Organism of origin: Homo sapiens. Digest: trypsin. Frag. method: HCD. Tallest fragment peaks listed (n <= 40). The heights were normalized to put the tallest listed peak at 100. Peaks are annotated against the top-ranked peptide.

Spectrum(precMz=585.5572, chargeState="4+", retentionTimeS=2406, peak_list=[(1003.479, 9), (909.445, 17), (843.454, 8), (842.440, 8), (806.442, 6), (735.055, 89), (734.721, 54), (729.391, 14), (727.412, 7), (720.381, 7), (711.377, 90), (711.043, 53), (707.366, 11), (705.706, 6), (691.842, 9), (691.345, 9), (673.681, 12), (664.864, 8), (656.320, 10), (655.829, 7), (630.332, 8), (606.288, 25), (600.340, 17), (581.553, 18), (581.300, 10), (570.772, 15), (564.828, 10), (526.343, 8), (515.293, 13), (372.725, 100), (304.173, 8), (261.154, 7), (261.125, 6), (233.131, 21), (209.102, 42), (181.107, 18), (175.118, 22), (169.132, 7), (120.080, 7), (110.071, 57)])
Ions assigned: 372.725 -> y(6)^2+, 711.377 -> y(18)^3+ iso1, 735.055 -> y(19)^3+ iso1, 110.071 -> immonium H, 734.721 -> y(19)^3+, 711.043 -> y(18)^3+, 209.102 -> b(2), 606.288 -> b(10)^2+, 175.118 -> y(1), 181.107 -> a(2), 581.553 -> prec-NH3^4+ iso1, 600.340 -> y(11)^2+, 570.772 -> b(9)^2+, 515.293 -> y(9)^2+, 581.300 -> prec-NH3^4+, 564.828 -> y(10)^2+, 691.842 -> b(12)^2+ iso1, 691.345 -> b(12)^2+, 842.440 -> y(7)-NH3, 304.173 -> b(5)^2+, 526.343 -> y(4)-NH3, 630.332 -> y(16)^3+, 664.864 -> y(12)^2+, 655.829 -> b(11)^2+, 120.080 -> immonium F, 720.381 -> y(13)-NH3^2+, 727.412 -> y(6)-NH3
Plausible peptides:
1) HALERFEQEAVAVDSNLRVR	99%
Matched intensity: 84% | Backbone bonds with an ion: 11 of 19 | Protein: Coiled-coil domain-containing protein 89 (CCDC89, Q8N998) | Location: 309-328 | Observed mass: 2338.200 Da | Residues the ladder does not order: L3-E4, F6-Q8, V13-D14, S15-V19